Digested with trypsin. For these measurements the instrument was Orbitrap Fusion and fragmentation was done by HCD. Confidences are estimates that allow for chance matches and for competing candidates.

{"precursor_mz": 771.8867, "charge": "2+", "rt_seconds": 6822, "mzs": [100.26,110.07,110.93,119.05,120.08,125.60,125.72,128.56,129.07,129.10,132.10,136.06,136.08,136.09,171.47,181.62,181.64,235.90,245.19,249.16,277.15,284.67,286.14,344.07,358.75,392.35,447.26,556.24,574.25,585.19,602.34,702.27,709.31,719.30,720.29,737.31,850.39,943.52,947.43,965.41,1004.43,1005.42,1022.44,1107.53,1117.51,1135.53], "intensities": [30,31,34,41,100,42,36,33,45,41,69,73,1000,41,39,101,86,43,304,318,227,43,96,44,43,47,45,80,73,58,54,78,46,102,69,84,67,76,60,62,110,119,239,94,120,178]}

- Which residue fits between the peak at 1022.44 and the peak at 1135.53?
  The spacing of 113.09 matches leucine or isoleucine (L/I), whose residue mass is 113.08.

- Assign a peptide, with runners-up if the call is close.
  {"AGETNTYLDGIYLL": "99%"}

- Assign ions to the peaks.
    129.07 b2
  132.10 y1
  136.08 Imm-Y
  245.19 y2
  249.16 int. YL-CO
  277.15 int. YL
  286.14 int. LDG
  556.24 b6-H2O
  574.25 b6
  709.31 a7
  719.30 b7-H2O
  720.29 b7-NH3
  737.31 b7
  850.39 b8
  965.41 b9
  1004.43 b10-H2O
  1005.42 b10-NH3
  1022.44 b10
  1107.53 a11
  1117.51 b11-H2O
  1135.53 b11

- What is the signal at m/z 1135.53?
  That peak, m/z 1135.53, is b11: the first 11 residues (AGETNTYLDGI), charge 1+.

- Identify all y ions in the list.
  y1 and y2.

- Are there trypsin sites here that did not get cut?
  It has none.